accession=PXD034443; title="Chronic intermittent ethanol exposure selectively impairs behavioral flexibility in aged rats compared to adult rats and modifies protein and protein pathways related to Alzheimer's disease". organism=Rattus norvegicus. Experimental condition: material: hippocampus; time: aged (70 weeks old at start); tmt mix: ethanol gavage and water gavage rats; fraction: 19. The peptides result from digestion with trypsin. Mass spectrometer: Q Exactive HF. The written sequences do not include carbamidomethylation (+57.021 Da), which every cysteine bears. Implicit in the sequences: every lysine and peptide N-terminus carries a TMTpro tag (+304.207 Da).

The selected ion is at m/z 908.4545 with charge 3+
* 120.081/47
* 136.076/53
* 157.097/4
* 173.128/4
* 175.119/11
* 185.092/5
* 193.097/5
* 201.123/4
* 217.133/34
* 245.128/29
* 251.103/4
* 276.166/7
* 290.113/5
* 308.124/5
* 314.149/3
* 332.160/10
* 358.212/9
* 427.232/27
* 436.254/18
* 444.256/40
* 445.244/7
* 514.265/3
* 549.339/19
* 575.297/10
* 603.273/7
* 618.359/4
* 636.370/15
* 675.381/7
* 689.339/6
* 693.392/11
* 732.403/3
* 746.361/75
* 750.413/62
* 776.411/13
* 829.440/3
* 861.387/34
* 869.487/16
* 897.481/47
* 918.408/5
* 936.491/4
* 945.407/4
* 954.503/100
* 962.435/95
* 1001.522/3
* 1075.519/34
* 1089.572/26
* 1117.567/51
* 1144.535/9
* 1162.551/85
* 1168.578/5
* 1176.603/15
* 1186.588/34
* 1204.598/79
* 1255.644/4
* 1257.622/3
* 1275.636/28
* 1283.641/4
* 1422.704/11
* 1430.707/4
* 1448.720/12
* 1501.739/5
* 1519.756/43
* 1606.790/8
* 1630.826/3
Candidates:
  MLSGGFGYSPFLSITDGNMPATR 99%
Molecular formula: C115[13C]7H188N28[15N]2O36S2 | Calculated monoisotopic mass: 2722.3419 Da | Backbone bonds with an ion: 21 of 22 | Source protein: Myeloid leukemia factor 2 (Mlf2, A0ABK0LWT5) | Position in protein: 95-117 | Residues whose order the peaks leave open: P20-A21
Assigned peaks: 175.12 (y(1)) | 276.17 (y(2)) | 444.26 (y(4)) | 575.30 (y(5)) | 689.34 (y(6)) | 746.36 (y(7)) | 861.39 (y(8)) | 962.44 (y(9)) | 1075.52 (y(10)) | 1162.55 (y(11)) | 1275.64 (y(12)) | 1422.70 (y(13)) | 1519.76 (y(14)) | 1606.79 (y(15)) | 436.25 (b(1)) | 549.34 (b(2)) | 636.37 (b(3)) | 693.39 (b(4)) | 750.41 (b(5)) | 897.48 (b(6)) | 954.50 (b(7)) | 1117.57 (b(8)) | 1204.60 (b(9)) | 1448.72 (b(11)) | 427.23 (y(4)-NH3) | 945.41 (y(9)-NH3) | 1257.62 (y(12)-H2O) | 1501.74 (y(14)-H2O) | 618.36 (b(3)-H2O) | 675.38 (b(4)-H2O) | 732.40 (b(5)-H2O) | 936.49 (b(7)-H2O) | 1186.59 (b(9)-H2O) | 1283.64 (b(10)-H2O) | 1430.71 (b(11)-H2O) | 1630.83 (b(13)-H2O) | 869.49 (a(6)) | 1089.57 (a(8)) | 1176.60 (a(9)) | 157.10 (internal SP-CO) | 173.13 (internal LS-CO) | 185.09 (internal SP) | 201.12 (internal LS) | 217.13 (internal PF-CO) | 245.13 (internal PF) | 251.10 (internal YS) | 290.11 (internal GYS-H2O) | 308.12 (internal GYS) | 314.15 (internal SPF-H2O) | 332.16 (internal SPF) | 358.21 (internal PFL) | 445.24 (internal SPFL) | 120.08 (imm(F)) | 136.08 (imm(Y))